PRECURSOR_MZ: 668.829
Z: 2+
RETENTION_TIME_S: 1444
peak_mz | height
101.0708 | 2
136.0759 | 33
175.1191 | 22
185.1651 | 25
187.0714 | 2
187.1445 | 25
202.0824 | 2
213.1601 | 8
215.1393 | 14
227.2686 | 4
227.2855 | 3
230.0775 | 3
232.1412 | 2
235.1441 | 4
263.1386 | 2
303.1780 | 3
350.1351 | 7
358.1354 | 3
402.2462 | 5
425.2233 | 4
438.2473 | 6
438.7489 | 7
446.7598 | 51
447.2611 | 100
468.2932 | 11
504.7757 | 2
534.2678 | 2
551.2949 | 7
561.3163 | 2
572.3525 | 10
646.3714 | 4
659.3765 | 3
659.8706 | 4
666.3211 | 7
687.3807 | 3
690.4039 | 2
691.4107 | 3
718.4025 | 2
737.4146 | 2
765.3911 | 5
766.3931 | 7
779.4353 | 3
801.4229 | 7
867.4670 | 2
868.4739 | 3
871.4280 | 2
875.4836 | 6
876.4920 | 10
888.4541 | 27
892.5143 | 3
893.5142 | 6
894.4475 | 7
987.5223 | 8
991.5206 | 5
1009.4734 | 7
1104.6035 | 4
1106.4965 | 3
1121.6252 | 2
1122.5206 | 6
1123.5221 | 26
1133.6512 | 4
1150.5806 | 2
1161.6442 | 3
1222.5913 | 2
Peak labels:
| m/z | ion |
|---|---|
| 136.0759 | immonium Y |
| 175.1191 | y1+ |
| 187.0714 | b2+ |
| 232.1412 | y2+ |
| 303.1780 | y3+ |
| 350.1351 | b3+ |
| 402.2462 | y4+ |
| 572.3525 | y6+ |
| 687.3807 | y7+ |
| 801.4229 | y8+ |
| 871.4280 | y9-NH3+ |
| 888.4541 | y9+ |
| 987.5223 | y10+ |
| 1150.5806 | y11+ |
Top hit: ADYVSNDGIVAGR
Confidence: high
Lower-ranked matches: none
Elemental formula: C56H89N17O21; Neutral mass: 1335.643 Da; Order not fixed by the main ion series: A1-D2, G8-I9

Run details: Protein cleavage by trypsin. The spectra were recorded with HCD fragmentation.